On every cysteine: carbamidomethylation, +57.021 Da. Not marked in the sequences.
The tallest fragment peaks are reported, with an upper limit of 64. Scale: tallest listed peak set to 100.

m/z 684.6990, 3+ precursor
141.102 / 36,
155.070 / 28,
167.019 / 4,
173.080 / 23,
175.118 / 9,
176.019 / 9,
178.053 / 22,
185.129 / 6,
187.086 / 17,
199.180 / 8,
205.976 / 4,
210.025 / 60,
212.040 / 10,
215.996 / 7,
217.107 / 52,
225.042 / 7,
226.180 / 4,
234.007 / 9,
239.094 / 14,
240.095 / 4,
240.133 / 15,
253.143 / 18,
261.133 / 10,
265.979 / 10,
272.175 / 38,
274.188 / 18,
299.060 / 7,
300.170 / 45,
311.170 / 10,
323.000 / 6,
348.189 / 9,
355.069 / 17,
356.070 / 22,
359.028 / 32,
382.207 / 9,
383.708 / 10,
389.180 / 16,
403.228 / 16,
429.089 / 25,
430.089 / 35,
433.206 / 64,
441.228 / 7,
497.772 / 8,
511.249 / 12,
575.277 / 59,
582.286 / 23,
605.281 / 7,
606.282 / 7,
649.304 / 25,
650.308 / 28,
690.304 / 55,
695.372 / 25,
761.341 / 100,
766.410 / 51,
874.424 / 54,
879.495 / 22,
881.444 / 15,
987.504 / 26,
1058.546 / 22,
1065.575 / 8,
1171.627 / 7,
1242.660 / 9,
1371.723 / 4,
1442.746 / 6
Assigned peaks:
175.118 y1+
274.188 y2+
403.228 y3+
575.277 y5+
690.304 y6+
761.341 y7+
874.424 y8+
987.504 y9+
1058.546 y10+
1171.627 y11+
1242.660 y12+
1371.723 y13+
1442.746 y14+
300.170 b2+
881.444 b9+
1065.575 b11+
272.175 a2+
240.133 int. PAA
311.170 int. PAAA
382.207 int. PAAAA
511.249 int. PAAAAE
First choice: LWPAAAAEALALLADGDEVR
Reliability: very high
Close rivals: nothing close
Mods: none; Molecular formula: C92H146N24O29; Intensity explained: 40%; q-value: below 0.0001; From protein: Pyochelin biosynthetic protein PchG (pchG, Q9HWG5); Observed mass: 2051.075 Da; Order taken from the database: L1-W2, P3-A6, G16-D17

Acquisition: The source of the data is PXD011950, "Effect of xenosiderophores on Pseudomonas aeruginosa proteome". This one is from Pseudomonas aeruginosa PAO1. The sample: strain: PAO1; material: cell lysate; medium: iron-starvation medium. Protease for the digest: trypsin. Instrument | Q Exactive.